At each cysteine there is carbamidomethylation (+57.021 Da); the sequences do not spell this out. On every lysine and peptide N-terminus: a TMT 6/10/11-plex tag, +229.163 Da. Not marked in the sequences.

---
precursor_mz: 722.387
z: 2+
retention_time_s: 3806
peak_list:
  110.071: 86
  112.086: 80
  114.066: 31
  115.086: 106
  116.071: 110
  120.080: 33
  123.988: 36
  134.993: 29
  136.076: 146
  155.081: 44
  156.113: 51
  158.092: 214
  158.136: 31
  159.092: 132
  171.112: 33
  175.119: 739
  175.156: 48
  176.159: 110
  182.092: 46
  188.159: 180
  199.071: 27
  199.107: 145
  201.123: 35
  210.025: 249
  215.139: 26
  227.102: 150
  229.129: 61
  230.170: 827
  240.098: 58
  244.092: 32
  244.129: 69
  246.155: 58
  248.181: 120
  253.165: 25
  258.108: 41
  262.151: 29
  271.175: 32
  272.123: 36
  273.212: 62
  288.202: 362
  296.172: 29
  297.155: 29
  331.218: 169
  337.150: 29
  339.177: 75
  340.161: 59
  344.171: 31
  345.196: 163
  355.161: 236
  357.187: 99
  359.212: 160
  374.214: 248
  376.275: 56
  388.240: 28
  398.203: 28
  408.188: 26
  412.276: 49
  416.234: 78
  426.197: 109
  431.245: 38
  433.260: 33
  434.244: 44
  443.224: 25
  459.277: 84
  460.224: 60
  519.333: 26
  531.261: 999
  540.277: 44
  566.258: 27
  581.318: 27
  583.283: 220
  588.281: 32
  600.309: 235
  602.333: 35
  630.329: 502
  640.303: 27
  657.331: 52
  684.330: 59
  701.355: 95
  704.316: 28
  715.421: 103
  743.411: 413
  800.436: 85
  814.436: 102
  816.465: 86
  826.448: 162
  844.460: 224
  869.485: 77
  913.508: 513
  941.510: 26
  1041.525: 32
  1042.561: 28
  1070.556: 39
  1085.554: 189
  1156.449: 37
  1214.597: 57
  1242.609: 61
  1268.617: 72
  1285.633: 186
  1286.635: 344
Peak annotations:
175.119,y1 +R
246.155,y2 +A
374.214,y3 +Q
600.309,y5 +PE
701.355,y6 +T
814.436,y7 +L
913.508,y8 +V
1085.554,y10 +GD
359.212,b1 +E
416.234,b2 +G
531.261,b3 +D
630.329,b4 +V
743.411,b5 +L
844.460,b6 +T
941.510,b7 +P
1070.556,b8 +E
158.092,y1-NH3
229.129,y2-NH3
357.187,y3-NH3
583.283,y5-NH3
684.330,y6-NH3
826.448,b6-H2O
331.218,a1
388.240,a2
602.333,a4
715.421,a5
816.465,a6
1042.561,a8
171.112,int TP-CO
199.107,int TP
215.139,int LT
227.102,int PE
240.098,int EQ-H2O
258.108,int EQ
272.123,int GDV
337.150,int PEQ-H2O
355.161,int PEQ
426.197,int PEQA
112.086,R-NH3 immonium
230.170,cleaved tag
Hits:
1. EGDVLTPEQAR (prob. 0.99)
Calculated monoisotopic mass: 1442.7568 Da | Intensity explained: 64% | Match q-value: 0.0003 | Protein: mRNA turnover protein 4 homolog (MRTO4, Q9UKD2) | Protein positions: 178-188

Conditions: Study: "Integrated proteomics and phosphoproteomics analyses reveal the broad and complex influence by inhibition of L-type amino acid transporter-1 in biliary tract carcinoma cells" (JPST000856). Species sampled: Homo sapiens. Conditions of this sample: strain: KKU-100; material: biliary tract cancer cells; extract: whole proteome. The proteins underwent trypsin digestion. MS/MS acquired on Q Exactive.